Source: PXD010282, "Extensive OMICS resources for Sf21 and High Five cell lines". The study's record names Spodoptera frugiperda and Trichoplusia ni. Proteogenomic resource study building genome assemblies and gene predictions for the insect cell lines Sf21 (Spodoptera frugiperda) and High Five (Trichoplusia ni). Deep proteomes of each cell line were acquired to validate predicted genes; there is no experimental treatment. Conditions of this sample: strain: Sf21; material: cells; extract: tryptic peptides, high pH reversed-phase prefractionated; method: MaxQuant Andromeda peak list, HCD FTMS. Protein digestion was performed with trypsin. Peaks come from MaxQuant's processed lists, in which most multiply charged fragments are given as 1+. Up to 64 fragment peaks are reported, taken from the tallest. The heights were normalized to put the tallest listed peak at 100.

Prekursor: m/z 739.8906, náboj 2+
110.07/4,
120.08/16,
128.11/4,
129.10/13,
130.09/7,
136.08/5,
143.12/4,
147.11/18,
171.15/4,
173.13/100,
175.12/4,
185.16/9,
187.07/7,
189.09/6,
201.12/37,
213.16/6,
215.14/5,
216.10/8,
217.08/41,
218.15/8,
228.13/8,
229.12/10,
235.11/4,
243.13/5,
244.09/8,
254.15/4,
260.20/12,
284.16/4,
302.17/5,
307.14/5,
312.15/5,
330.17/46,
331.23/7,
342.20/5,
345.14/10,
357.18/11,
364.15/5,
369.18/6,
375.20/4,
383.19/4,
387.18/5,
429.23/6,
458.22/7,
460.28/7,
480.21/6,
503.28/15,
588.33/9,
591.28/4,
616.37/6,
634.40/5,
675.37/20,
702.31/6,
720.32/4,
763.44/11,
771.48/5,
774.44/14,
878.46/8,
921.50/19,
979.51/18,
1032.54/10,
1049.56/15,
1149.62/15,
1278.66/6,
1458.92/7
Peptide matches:
* SIEGLTDFINELK [high]
Modifications: none
Elemental formula: C66H107N15O23
Theoretical neutral mass: 1477.7664 Da
Intensity explained: 65%
Bonds covered: 10 of 12
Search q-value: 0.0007
Peak assignments:
110.07/4 = ?,
120.08/16 = imm(F),
128.11/4 = ?,
129.10/13 = y1-18,
130.09/7 = y1-17,
136.08/5 = ?,
143.12/4 = ?,
147.11/18 = y1,
171.15/4 = ?,
173.13/100 = a2,
175.12/4 = ?,
185.16/9 = ?,
187.07/7 = internal EG,
189.09/6 = internal TD-28,
201.12/37 = b2,
213.16/6 = ?,
215.14/5 = internal LT,
216.10/8 = internal NE-28,
217.08/41 = internal TD,
218.15/8 = ?,
228.13/8 = internal IN,
229.12/10 = ?,
235.11/4 = ?,
243.13/5 = internal IE,
244.09/8 = internal NE,
254.15/4 = ?,
260.20/12 = y2,
284.16/4 = ?,
302.17/5 = a3,
307.14/5 = ?,
312.15/5 = b3-18,
330.17/46 = b3,
331.23/7 = ?,
342.20/5 = ?,
345.14/10 = ?,
357.18/11 = internal INE,
364.15/5 = internal TDF,
369.18/6 = b4-18,
375.20/4 = internal FIN,
383.19/4 = ?,
387.18/5 = b4,
429.23/6 = ?,
458.22/7 = ?,
460.28/7 = ?,
480.21/6 = ?,
503.28/15 = y4,
588.33/9 = ?,
591.28/4 = ?,
616.37/6 = y5,
634.40/5 = ?,
675.37/20 = ?,
702.31/6 = ?,
720.32/4 = ?,
763.44/11 = y6,
771.48/5 = ?,
774.44/14 = ?,
878.46/8 = y7,
921.50/19 = ?,
979.51/18 = y8,
1032.54/10 = ?,
1049.56/15 = ?,
1149.62/15 = y10,
1278.66/6 = y11,
1458.92/7 = ?